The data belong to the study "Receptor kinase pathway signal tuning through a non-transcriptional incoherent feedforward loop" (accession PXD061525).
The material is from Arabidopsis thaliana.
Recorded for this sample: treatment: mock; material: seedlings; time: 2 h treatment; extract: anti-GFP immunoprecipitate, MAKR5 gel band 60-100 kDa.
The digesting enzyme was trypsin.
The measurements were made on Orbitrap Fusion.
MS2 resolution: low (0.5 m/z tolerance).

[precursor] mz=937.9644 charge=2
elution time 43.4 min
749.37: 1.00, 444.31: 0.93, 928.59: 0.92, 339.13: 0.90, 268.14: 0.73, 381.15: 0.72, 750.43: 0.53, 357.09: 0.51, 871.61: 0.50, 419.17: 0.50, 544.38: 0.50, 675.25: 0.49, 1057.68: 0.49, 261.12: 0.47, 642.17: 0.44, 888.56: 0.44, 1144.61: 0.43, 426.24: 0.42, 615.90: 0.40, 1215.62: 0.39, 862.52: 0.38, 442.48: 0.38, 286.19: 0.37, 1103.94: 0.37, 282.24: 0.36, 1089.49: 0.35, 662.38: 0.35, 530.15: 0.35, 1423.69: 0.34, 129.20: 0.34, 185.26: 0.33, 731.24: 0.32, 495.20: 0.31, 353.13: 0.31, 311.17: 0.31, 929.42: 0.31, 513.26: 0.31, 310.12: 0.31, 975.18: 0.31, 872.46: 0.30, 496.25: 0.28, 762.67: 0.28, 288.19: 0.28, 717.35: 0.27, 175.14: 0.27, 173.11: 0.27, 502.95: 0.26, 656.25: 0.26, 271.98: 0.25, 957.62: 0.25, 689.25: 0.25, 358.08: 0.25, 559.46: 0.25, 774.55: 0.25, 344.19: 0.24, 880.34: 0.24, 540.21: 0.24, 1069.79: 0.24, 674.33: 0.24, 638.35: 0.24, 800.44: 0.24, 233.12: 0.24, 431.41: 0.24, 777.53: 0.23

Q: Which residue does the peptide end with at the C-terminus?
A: Lysine, written K.

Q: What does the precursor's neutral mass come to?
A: It comes to 1873.914 Da, via (m/z − 1.00728) × 2.

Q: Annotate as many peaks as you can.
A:
444.31 b5
928.59 y9
339.13 b4-H2O
268.14 b3-H2O
357.09 b4
871.61 y8
544.38 y5
675.25 y6
1057.68 y10
261.12 y2
1144.61 y11
426.24 b5-H2O
1215.62 y12
286.19 b3
129.20 y1-H2O
185.26 b2
731.24 b8
513.26 b6-H2O
872.46 y8 isotope
774.55 y7
800.44 b9-H2O

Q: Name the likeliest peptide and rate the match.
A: (ac)-AATASSEASEGPVMGLINK
Certainty: near certain, 99%
Close rivals: none

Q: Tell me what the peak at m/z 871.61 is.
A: The ion y8 gives the peak at m/z 871.61; it corresponds to the last 8 residues (PVMGLINK), charge 1+.

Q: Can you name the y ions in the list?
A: y2, y5, y6, y7, y8, y9, y10, y11 and y12.

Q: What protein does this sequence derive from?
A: (thale cress) hypothetical protein (At1g27090, A0A178W3A8), residues 2 to 20; number of other genes with the same peptide: 1.

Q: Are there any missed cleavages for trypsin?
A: No site was missed.